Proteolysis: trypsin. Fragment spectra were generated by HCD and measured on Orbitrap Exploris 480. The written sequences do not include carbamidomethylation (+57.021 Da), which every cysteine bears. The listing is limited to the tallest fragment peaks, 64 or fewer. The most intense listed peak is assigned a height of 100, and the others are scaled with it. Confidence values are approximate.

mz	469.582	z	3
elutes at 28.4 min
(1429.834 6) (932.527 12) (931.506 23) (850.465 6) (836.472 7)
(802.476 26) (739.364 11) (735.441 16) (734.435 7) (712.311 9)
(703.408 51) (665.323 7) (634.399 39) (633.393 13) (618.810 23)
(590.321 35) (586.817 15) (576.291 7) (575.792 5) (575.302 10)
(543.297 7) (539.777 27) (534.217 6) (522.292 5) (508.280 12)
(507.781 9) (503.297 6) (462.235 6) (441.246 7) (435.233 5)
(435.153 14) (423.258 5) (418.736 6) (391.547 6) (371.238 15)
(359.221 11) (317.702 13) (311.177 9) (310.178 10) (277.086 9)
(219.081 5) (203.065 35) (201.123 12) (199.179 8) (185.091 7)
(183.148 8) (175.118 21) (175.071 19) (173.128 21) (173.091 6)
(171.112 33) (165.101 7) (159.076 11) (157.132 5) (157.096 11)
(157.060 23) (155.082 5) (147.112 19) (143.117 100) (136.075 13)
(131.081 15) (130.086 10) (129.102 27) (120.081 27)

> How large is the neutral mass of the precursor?
It is 1405.724 Da, since (m/z − 1.00728) × 3 gives that value.

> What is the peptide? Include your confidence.
AVSAM(ox)EVLSEAKR
Estimated probability: 99%

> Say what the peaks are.
143.117 a2, 703.408 y6, 590.321 y5, 171.112 b2, 539.777 y9++, 802.476 y7, 931.506 y8, 618.810 y11++, 175.118 y1, 586.817 y11-CH4SO++, 435.153 internal SAM(ox)E, 508.280 y9-CH4SO++ M+1, 575.302 y10++, 507.781 y9-CH4SO++, 311.177 b4-H2O, 543.297 y10-CH4SO++, 503.297 y4

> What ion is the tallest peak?
The signal at m/z 143.117 is annotated a2: the first 2 residues (AV), charge 1+, minus CO.

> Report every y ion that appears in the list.
y1, y4, y5, y6, y7, y8, y9, y10 and y11.

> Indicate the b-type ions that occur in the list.
b2.